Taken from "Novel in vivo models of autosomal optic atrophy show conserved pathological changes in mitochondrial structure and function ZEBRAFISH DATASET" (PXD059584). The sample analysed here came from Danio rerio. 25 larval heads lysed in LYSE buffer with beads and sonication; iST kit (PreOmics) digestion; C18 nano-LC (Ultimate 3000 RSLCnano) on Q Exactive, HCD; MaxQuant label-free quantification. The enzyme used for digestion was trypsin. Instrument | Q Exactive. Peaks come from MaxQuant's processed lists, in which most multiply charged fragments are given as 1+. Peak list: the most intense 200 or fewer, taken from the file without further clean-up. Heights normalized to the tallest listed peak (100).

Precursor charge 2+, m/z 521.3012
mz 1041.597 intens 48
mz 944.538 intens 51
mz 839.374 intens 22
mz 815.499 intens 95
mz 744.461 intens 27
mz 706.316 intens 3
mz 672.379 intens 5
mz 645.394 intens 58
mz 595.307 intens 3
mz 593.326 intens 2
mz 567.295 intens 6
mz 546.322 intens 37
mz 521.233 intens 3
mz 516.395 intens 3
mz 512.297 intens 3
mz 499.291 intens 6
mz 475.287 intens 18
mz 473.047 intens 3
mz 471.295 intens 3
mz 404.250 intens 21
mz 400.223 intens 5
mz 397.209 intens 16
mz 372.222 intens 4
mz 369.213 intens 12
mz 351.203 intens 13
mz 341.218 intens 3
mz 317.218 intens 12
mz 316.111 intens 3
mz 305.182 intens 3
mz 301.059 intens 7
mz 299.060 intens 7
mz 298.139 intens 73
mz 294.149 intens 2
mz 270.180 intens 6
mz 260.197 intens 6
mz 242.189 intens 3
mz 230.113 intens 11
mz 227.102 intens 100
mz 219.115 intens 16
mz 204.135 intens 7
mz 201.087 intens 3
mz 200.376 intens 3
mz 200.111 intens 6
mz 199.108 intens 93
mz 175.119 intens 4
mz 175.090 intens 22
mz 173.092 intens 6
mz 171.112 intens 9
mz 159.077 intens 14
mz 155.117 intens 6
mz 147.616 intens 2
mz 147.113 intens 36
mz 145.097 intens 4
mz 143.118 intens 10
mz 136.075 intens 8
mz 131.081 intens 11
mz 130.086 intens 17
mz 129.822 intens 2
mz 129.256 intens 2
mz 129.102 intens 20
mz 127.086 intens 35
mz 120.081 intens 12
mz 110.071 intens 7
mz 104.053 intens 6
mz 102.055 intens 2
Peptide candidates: {"PEAVVAASGIK": 0.99}
PTMs: none
Monoisotopic mass: 1040.5866 Da
Mass error: +1.2 ppm
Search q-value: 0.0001
Protein match: T-complex protein 1 subunit delta (cct4, Q6PH46)
Location: 2-12
Species: Danio rerio
Fragment matches:
* 147.113 = y1
* 260.197 = y2
* 317.218 = y3
* 404.250 = y4
* 475.287 = y5
* 546.322 = y6
* 645.394 = y7
* 744.461 = y8
* 815.499 = y9
* 944.538 = y10
* 227.102 = b2
* 298.139 = b3
* 397.209 = b4
* 129.102 = y1-H2O
* 130.086 = y1-NH3
* 199.108 = a2
* 369.213 = a4
* 512.297 = parent-H2O 2+
* 1041.597 = parent
* 131.081 = internal AS-CO
* 143.118 = internal AV-CO
* 159.077 = internal AS
* 171.112 = internal AV
* 173.092 = internal EA-CO
* 201.087 = internal EA
* 230.113 = internal AAS
* 270.180 = internal AVV
* 341.218 = internal AVVA
* 102.055 = immonium E
* 200.111 = a2 13C